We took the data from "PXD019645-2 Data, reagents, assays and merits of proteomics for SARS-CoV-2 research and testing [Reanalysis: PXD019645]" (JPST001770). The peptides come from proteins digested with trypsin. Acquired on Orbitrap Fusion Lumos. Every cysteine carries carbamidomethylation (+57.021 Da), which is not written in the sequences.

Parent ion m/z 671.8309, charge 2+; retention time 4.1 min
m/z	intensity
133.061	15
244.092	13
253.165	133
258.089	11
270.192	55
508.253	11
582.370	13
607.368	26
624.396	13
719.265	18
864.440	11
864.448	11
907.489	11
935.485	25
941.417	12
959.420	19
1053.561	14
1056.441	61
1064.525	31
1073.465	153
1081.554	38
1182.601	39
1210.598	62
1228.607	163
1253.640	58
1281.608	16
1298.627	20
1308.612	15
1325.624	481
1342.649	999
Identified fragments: y1 = 133.061, y2-H2O = 244.092, b2-NH3 = 253.165, b2 = 270.192, b5-NH3 = 607.368, b5 = 624.396, y6 = 719.265, b7-NH3 = 864.448, b8-NH3 = 935.485, a9 = 1053.561, y9-NH3 = 1056.441, b9-NH3 = 1064.525, y9 = 1073.465, b9 = 1081.554, a10 = 1182.601, b10 = 1210.598, p = 1342.649
Call: LRPTRPCAEEN (90%)
Elemental formula: C54H91N19O19S
Precursor error: +1.0 ppm
Cleavages seen: 4 of 10